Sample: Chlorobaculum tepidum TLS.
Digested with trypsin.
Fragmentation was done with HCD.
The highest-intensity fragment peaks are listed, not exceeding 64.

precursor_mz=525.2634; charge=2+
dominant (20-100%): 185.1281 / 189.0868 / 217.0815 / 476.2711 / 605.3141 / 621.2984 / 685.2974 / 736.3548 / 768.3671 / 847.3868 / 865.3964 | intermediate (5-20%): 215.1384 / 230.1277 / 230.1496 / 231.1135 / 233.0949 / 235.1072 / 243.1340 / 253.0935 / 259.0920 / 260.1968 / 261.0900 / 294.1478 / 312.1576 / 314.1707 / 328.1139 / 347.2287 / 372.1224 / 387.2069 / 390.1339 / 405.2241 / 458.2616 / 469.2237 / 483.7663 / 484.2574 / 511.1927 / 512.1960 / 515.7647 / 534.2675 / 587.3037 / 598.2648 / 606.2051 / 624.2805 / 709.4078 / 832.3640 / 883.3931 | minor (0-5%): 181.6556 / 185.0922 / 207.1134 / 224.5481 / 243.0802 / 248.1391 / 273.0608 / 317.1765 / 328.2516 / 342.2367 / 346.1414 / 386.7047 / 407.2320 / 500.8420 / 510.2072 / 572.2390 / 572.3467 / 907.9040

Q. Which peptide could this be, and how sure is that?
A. {"ALEMEESLK": 0.99}

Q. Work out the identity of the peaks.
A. 185.1281 [b2], 189.0868 [ES-CO internal], 215.1384 [LE-CO internal], 217.0815 [ES internal], 230.1277 [y4-NH3 2+], 233.0949 [EM-CO internal], 243.0802 [EM-H2O internal], 243.1340 [LE internal], 259.0920 [EE internal], 260.1968 [y2], 261.0900 [EM internal], 314.1707 [b3], 347.2287 [y3], 372.1224 [EME-H2O internal], 390.1339 [EME internal], 458.2616 [y4-H2O], 476.2711 [y4], 587.3037 [y5-H2O], 605.3141 [y5], 736.3548 [y6], 847.3868 [y7-H2O], 865.3964 [y7]

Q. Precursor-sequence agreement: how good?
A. With a calculated m/z of 525.2628, the error comes to +1.1 ppm.

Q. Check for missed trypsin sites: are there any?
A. None present.

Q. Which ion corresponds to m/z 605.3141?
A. The signal at m/z 605.3141 is annotated y5: the last 5 residues (EESLK), charge 1+.